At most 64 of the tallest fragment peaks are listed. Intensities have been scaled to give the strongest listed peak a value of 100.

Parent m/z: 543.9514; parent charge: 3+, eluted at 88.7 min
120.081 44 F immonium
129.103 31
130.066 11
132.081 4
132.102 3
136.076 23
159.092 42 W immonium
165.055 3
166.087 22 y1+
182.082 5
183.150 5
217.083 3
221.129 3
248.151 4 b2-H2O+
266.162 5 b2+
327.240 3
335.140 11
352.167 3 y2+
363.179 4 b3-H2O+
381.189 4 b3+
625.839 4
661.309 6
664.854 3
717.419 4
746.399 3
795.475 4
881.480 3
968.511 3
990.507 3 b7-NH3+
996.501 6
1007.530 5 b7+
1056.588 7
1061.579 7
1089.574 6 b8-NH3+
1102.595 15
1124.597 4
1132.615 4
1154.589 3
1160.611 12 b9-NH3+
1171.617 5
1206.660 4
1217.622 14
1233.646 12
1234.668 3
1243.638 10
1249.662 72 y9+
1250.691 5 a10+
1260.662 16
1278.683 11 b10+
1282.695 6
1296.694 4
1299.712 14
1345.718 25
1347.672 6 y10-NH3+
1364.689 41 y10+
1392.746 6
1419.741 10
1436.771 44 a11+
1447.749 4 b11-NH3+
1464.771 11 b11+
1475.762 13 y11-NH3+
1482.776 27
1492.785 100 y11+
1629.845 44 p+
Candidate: HKDWQRRVATWF (high, 99%)
Mods: none
Precursor mass error: -0.0 ppm
Backbone bonds with an ion: 6 of 11
Source protein: Large ribosomal subunit protein eL13 (RPL13, P26373)
Location: 15-26
Organism: Homo sapiens
Neutral mass: 1628.832 Da

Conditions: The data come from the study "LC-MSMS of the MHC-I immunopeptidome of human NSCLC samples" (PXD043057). Sample from Homo sapiens. Sample conditions: material: lung tumor tissue; clinical group: non-small cell lung carcinoma; extract: MHC class I immunoprecipitation (W6/32), eluted peptides. The peptides were not produced by a protease digestion step. Measurements were performed with orbitrap as the instrument.